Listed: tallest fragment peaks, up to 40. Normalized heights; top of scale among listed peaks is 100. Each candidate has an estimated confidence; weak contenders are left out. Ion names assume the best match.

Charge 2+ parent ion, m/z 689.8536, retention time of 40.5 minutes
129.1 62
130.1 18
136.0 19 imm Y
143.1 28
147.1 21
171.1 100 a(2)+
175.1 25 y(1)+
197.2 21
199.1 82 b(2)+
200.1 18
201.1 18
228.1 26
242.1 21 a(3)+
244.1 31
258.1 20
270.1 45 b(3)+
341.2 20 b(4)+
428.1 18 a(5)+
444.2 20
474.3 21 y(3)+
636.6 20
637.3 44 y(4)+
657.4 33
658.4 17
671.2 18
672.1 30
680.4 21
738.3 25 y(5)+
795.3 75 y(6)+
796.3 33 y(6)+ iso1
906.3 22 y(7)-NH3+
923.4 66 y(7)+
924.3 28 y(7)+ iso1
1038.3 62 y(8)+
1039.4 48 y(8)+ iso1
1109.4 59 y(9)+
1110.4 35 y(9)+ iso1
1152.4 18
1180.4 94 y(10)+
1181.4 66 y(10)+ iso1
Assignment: VVAADQGTYE[Carbamidomethyl]LR
Est. probability: 0.75
Other candidates: none close

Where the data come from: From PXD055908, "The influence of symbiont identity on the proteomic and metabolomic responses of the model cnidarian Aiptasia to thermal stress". Sample source (organism): Exaiptasia diaphana. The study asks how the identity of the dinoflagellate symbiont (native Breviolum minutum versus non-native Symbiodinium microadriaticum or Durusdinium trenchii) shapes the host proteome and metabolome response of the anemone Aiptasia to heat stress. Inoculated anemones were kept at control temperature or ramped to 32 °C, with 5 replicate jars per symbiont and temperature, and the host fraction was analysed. Sample details: material: host tissue fraction (symbionts removed). Digestion was done with trypsin. Instrument used: Orbitrap Fusion Lumos. Fragmentation used: HCD. Expect fragment mass errors of up to 0.5 m/z.